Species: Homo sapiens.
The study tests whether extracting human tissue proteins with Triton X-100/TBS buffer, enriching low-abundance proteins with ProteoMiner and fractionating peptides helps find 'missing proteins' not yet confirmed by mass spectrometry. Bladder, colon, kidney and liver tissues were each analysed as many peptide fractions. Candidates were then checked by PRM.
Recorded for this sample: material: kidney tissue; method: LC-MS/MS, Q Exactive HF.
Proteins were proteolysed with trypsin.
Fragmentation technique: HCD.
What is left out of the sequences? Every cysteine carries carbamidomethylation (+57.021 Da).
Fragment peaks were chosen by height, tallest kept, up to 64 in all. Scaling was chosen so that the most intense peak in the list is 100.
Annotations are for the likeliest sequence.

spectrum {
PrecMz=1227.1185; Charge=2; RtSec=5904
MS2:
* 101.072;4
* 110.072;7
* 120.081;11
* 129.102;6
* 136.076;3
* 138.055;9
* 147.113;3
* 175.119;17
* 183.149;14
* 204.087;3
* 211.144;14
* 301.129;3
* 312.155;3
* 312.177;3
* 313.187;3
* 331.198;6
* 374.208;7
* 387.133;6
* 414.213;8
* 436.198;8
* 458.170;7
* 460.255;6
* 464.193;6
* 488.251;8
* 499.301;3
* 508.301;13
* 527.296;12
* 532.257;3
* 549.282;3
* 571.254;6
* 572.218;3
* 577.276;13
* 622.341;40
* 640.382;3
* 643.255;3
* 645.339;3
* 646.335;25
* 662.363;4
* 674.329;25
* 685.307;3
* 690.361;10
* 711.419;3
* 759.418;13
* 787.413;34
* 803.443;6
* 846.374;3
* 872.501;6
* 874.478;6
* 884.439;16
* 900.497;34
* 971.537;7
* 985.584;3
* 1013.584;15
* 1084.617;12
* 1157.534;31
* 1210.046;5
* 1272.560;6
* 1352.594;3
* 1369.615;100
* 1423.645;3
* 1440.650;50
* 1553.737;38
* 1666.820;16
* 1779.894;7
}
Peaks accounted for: y1 at 175.119 | y2 at 312.177 | y4 at 508.301 | y5 at 622.341 | y7 at 884.439 | y10 at 1157.534 | y11 at 1272.560 | y12 at 1369.615 | y12^2+ at 685.307 | y13 at 1440.650 | y14 at 1553.737 | y15 at 1666.820 | y16 at 1779.894 | b2 at 211.144 | b3 at 374.208 | b5 at 488.251 | b6 at 674.329 | b7 at 787.413 | b8 at 900.497 | b9 at 1013.584 | b10 at 1084.617 | y12-17 at 1352.594 | a2 at 183.149 | a5 at 460.255 | a6 at 646.335 | a7 at 759.418 | a8 at 872.501 | a9 at 985.584 | int. GGW at 301.129 | int. GGWL at 414.213 | int. YGGW at 464.193 | immonium H at 110.072 | immonium F at 120.081 | immonium Y at 136.076
First choice: PIYGGWLLLAPDGTDFDNPVHR, probability 99%
PTMs: none | Chemical formula: C114H165N29O32 | Monoisotopic mass: 2452.2175 Da | Error: +2.0 ppm | Intensity explained: 79% | Observed mass: 2452.222 Da | Order not fixed by the main ion series: P1-I2, G13-D15, F16-D17, P19-V20